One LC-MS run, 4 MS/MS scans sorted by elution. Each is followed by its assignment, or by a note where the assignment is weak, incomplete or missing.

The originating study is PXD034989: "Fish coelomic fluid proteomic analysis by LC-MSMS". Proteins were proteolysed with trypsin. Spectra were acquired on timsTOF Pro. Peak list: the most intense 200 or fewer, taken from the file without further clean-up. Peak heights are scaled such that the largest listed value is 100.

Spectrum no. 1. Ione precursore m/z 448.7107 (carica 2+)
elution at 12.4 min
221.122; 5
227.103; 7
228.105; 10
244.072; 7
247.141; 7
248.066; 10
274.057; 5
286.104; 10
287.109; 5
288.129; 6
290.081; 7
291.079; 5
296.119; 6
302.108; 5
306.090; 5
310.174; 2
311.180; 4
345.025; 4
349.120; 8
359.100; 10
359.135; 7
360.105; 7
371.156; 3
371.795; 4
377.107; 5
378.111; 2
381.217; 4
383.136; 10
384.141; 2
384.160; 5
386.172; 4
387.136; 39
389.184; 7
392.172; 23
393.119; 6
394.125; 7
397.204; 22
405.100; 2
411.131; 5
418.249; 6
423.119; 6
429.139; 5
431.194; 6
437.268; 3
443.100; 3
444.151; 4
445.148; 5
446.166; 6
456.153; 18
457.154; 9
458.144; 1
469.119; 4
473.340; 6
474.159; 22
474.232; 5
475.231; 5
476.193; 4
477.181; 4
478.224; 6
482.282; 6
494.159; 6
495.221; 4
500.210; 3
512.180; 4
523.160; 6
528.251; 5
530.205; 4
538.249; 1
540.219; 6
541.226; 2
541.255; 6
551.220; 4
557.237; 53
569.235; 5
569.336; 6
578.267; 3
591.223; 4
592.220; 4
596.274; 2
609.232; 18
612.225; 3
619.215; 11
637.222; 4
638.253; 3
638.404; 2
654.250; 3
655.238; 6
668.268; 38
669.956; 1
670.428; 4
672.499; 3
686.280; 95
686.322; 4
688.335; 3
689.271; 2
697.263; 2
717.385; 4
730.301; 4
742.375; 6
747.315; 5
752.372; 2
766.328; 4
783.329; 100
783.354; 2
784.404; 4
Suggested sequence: LPEC[Carbamidomethyl]SYK (prob. 0.75); or something else (prob. 0.25)
Fragment annotation: int PE = 227.103 | int C[Carbamidomethyl]S = 248.066 | int EC[Carbamidomethyl] = 290.081 | y2 = 310.174 | int EC[Carbamidomethyl]S-18 = 359.100 | int EC[Carbamidomethyl]S = 377.107 | int EC[Carbamidomethyl]S+i = 378.111 | y6(2+) = 392.172 | int C[Carbamidomethyl]SY-18 = 393.119 | y3 = 397.204 | int C[Carbamidomethyl]SY = 411.131 | int PEC[Carbamidomethyl]S = 474.159 | b4 = 500.210 | y4-17 = 540.219 | y4-17+i = 541.226 | y4 = 557.237 | b5-18 = 569.235 | int PEC[Carbamidomethyl]SY = 637.222 | y5-18 = 668.268 | y5 = 686.280 | y6 = 783.329

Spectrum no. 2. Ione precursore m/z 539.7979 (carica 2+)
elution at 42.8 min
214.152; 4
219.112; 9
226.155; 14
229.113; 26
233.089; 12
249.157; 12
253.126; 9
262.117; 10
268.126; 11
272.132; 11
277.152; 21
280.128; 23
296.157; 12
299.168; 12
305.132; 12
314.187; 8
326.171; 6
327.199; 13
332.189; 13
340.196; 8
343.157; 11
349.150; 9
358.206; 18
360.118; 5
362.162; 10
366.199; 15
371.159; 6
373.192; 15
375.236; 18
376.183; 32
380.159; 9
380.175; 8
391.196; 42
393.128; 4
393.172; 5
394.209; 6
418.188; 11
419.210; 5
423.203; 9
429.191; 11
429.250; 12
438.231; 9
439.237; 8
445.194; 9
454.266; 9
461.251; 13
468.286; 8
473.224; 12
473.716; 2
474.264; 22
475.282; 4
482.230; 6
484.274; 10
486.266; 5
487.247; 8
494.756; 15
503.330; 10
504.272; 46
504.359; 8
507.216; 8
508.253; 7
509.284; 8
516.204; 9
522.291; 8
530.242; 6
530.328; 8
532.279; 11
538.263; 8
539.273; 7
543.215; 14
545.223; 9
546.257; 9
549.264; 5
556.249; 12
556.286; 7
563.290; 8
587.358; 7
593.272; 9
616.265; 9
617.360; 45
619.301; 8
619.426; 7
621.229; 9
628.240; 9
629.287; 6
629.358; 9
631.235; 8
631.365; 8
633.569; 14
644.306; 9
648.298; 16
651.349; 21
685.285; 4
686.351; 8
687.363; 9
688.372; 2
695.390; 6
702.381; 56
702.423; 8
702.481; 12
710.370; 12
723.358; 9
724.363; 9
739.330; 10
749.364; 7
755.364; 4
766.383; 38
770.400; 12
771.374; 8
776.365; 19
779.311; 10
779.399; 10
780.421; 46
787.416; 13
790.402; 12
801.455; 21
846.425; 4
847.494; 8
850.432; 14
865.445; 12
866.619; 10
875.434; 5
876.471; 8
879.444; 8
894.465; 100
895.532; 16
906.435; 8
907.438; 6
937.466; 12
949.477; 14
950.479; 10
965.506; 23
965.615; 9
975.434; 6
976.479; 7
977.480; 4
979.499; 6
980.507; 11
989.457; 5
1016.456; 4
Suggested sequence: LANYLETVR (prob. 0.95)
Modified residues: none
Chemical formula: C48H79N13O15
Residues the ladder does not order: T7-R9
Fragment annotation: b3 = 299.168 | int ANY = 349.150 | y3-17 = 358.206 | y3 = 375.236 | int NYL = 391.196 | y4-18 = 486.266 | y4-17 = 487.247 | y4 = 504.272 | y5 = 617.360 | b6-18 = 686.351 | y6 = 780.421 | y7-18 = 876.471 | y7 = 894.465 | y8 = 965.506

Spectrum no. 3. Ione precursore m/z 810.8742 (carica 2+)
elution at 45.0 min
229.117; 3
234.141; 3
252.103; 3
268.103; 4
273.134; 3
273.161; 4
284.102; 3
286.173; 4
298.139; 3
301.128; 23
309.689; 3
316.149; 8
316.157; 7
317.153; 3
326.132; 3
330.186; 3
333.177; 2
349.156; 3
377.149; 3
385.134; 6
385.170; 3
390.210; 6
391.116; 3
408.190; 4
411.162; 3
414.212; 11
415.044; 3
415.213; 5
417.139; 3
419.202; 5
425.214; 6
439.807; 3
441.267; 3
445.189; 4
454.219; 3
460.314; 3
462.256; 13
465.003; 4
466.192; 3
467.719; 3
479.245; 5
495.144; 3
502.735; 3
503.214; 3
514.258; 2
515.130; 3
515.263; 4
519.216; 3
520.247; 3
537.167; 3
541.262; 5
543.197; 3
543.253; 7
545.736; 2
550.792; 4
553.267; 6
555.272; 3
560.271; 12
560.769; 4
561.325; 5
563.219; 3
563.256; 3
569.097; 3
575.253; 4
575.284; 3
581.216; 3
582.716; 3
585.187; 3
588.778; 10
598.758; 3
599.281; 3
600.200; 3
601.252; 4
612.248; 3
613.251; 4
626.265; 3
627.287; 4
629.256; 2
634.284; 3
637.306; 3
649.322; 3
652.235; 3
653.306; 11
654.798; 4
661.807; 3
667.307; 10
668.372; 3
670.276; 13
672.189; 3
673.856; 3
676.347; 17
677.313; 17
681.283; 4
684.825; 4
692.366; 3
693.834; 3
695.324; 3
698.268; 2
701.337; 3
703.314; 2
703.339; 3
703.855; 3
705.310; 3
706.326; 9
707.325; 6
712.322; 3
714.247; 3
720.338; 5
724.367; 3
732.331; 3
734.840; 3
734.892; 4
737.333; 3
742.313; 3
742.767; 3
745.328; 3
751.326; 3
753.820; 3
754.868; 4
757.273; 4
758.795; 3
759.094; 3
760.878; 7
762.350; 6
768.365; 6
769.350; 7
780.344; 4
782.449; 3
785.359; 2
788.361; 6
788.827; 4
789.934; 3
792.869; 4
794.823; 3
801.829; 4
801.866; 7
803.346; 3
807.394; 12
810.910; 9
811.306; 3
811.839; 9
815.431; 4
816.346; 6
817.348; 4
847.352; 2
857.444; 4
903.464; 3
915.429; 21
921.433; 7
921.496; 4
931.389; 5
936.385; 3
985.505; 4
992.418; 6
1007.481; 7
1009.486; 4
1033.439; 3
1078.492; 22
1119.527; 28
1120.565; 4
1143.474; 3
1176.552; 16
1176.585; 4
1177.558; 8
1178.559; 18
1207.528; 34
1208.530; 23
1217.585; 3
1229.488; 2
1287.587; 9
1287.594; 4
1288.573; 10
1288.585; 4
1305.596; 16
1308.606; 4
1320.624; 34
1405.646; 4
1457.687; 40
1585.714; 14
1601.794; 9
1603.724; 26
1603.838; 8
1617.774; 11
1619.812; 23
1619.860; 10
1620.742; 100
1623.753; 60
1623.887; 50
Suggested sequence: YHLEYFNTYQSR (prob. 0.95)
Modified residues: none
Chemical formula: C75H101N19O22
Residues the ladder does not order: N7-T8, Q10-R12
Fragment annotation: a2 = 273.134 | b2 = 301.128 | y3 = 390.210 | b3 = 414.212 | b3+i = 415.213 | a4 = 515.263 | b4 = 543.253 | y4 = 553.267 | b5 = 706.326 | b5+i = 707.325 | y11-18(2+) = 720.338 | y6-17 = 751.326 | y6 = 768.365 | precursor-18(2+) = 801.866 | y7 = 915.429 | y8 = 1078.492 | y9 = 1207.528 | y9+i = 1208.530 | y10 = 1320.624 | y11 = 1457.687 | precursor = 1620.742
Likely co-fragmented peptide: TDVEGPTNMDVTDVK, 2+, precursor 810.88. Ions: b3 = 316.149 | b4 = 445.189 | y4 = 462.256 | y5 = 561.325 | y6 = 676.347 | y7 = 807.394 | y8 = 921.433 | y10 = 1119.527 | y11 = 1176.552 | y12 = 1305.596

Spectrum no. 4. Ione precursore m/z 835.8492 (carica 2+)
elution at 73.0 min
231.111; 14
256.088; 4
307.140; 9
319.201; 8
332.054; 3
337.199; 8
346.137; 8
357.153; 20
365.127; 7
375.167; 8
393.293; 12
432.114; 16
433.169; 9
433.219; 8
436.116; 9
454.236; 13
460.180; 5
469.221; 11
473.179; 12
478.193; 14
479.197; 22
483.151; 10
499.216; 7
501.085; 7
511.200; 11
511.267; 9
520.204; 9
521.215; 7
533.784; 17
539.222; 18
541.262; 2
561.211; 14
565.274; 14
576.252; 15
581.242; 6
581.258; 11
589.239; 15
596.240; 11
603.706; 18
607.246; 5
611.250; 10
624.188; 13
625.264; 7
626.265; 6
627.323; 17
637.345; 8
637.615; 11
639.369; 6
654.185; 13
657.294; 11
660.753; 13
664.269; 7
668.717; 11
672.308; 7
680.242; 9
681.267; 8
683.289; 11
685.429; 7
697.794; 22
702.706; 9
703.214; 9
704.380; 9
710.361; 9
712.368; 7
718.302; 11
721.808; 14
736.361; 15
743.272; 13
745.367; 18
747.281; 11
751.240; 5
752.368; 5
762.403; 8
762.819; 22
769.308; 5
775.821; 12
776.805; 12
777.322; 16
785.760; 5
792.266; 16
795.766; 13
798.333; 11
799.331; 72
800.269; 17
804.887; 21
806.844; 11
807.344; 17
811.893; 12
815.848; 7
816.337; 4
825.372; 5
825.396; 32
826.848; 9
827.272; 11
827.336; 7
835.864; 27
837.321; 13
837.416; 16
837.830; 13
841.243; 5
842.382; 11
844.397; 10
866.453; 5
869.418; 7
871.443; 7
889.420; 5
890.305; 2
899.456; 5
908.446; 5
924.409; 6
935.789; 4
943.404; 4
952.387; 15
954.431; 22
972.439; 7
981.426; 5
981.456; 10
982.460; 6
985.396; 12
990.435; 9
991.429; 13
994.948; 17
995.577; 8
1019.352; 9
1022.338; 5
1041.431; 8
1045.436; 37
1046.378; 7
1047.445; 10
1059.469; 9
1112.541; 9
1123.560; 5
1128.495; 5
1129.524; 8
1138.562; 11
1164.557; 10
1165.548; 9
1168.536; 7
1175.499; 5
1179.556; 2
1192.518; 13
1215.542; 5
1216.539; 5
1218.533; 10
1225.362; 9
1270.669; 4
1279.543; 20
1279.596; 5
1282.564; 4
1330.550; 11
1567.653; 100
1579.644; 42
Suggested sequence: none found